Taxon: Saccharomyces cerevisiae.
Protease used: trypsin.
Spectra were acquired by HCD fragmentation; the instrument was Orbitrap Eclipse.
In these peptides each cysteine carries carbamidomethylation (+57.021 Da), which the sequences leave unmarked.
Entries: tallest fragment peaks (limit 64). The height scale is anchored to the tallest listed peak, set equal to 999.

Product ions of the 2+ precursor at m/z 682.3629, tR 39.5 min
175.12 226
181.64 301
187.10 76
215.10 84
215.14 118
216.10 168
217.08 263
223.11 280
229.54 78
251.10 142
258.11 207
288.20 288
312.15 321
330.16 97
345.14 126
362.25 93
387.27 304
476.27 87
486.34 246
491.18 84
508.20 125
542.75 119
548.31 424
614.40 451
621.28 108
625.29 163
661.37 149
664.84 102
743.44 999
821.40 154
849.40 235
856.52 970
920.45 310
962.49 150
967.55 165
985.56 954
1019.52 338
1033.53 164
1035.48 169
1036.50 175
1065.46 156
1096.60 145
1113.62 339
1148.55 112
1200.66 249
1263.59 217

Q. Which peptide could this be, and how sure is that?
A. {"YSQELEQVVLR": "almost certain"}

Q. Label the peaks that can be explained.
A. 743.44 y6, 856.52 y7, 985.56 y8, 614.40 y5, 548.31 y9-H2O++, 1113.62 y9, 387.27 y3, 288.20 y2, 223.11 a2, 1200.66 y10, 486.34 y4, 175.12 y1, 258.11 internal-QE, 216.10 internal-SQ, 967.55 y8-H2O, 1096.60 y9-NH3, 251.10 b2, 345.14 internal-SQE, 508.20 b4, 491.18 b4-NH3

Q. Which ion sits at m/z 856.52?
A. Ion y7 is the peak at m/z 856.52: the last 7 residues (LEQVVLR), charge 1+.